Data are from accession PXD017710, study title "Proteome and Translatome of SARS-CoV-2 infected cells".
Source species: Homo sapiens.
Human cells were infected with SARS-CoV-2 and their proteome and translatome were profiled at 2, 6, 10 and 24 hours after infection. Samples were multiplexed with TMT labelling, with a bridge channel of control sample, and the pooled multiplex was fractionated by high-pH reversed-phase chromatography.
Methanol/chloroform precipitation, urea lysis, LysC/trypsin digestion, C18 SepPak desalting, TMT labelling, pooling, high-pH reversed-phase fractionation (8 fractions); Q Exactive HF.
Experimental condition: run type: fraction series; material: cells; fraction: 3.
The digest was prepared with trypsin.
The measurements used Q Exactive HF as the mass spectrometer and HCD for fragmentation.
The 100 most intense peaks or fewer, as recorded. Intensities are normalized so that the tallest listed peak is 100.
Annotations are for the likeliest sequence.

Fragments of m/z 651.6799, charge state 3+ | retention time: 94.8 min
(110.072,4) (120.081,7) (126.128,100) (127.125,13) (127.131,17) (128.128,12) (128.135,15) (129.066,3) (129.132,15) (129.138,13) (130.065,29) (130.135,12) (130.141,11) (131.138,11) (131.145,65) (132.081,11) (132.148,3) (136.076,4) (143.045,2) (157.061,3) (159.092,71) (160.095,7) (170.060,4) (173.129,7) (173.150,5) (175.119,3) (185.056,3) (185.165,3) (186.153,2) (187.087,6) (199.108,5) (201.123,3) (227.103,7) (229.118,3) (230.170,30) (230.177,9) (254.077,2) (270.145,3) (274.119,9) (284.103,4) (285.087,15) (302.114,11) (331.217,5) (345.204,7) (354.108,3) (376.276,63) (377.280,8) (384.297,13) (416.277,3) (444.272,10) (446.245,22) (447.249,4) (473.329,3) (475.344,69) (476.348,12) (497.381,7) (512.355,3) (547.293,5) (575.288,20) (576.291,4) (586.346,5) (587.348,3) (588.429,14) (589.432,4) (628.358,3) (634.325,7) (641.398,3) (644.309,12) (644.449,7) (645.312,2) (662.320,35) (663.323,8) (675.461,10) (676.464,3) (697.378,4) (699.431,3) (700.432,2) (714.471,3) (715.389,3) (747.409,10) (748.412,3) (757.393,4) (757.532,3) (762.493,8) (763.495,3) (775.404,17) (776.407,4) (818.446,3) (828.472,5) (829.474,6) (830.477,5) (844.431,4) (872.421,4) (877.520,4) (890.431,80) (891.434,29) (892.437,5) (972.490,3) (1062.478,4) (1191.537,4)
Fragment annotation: 376.276: y1, 475.344: y2, 588.429: y3, 675.461: y4, 762.493: y5, 877.520: y6, 331.217: b1, 446.245: b2, 575.288: b3, 662.320: b4, 775.404: b5, 890.431: b6, 1191.537: b8, 644.309: b4-18, 757.393: b5-18, 872.421: b6-18, 547.293: a3, 634.325: a4, 747.409: a5, 173.129: int. SL-28, 201.123: int. SL, 229.118: int. LD, 274.119: int. DW-28, 302.114: int. DW, 159.092: Imm-W, 230.170: whole tag, 126.128: reporter, 127.125: reporter, 127.131: reporter, 128.128: reporter, 128.135: reporter, 129.132: reporter, 129.138: reporter, 130.135: reporter, 130.141: reporter, 131.138: reporter, 131.145: reporter, 132.148: reporter M+1, 160.095: Imm-W M+1, 377.280: y1 M+1, 447.249: b2 M+1, 476.348: y2 M+1, 576.291: b3 M+1, 589.432: y3 M+1, 645.312: b4-18 M+1, 663.323: b4 M+1, 676.464: y4 M+1, 748.412: a5 M+1, 763.495: y5 M+1, 776.407: b5 M+1, 891.434: b6 M+1, 892.437: b6 M+2
Top hit: (+229.16)-TDESLDWDSSLVK(+229.16)
Probability: 0.99
Modifications: a TMT 6/10/11-plex tag on the N-terminus and a TMT 6/10/11-plex tag on K13 | Elemental formula: C80[13C]8H139N17[15N]2O30 | Bond coverage: 12 of 12 | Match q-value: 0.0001 | Source protein: Rac GTPase-activating protein 1 (RACGAP1, Q9H0H5) | Position in protein: 161-173 | Protein's organism: Homo sapiens | Order not fixed by the main ion series: none